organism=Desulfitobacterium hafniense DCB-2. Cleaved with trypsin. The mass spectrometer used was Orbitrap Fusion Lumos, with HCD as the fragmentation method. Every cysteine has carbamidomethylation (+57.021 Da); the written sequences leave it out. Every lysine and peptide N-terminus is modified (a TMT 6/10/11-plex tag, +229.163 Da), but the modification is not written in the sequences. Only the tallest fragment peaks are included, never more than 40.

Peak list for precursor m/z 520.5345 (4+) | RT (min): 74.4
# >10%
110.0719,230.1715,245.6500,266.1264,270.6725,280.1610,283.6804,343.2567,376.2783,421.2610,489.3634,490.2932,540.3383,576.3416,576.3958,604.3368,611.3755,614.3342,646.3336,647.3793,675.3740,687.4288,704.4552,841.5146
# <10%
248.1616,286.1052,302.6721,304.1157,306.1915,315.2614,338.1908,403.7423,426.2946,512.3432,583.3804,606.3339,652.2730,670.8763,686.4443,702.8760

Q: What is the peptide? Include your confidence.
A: LM(ox)NAISDTM(ox)HQSLK
Confidence: 99%

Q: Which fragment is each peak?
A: immonium H (110.0719) | cleaved tag (230.1715) | int. HQ (266.1264) | int. SDT-H2O (286.1052) | int. SDT (304.1157) | a1 (315.2614) | b1 (343.2567) | y1 (376.2783) | y5²⁺ (421.2610) | b2-CH4SO (426.2946) | y2 (489.3634) | b2 (490.2932) | b3-CH4SO (540.3383) | a3 (576.3416) | y3 (576.3958) | b3 (604.3368) | b4-CH4SO (611.3755) | y9-CH4SO²⁺ (614.3342) | y9²⁺ (646.3336) | a4 (647.3793) | y10-CH4SO²⁺ (670.8763) | b4 (675.3740) | y4-H2O (686.4443) | y4-NH3 (687.4288) | y10²⁺ (702.8760) | y4 (704.4552) | y5 (841.5146)

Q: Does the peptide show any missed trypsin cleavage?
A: Zero missed sites.

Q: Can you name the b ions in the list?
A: b1, b2, b3 and b4.

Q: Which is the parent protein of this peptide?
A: GntR domain protein (Dhaf_3405, B8FPJ1), residues 167 to 180.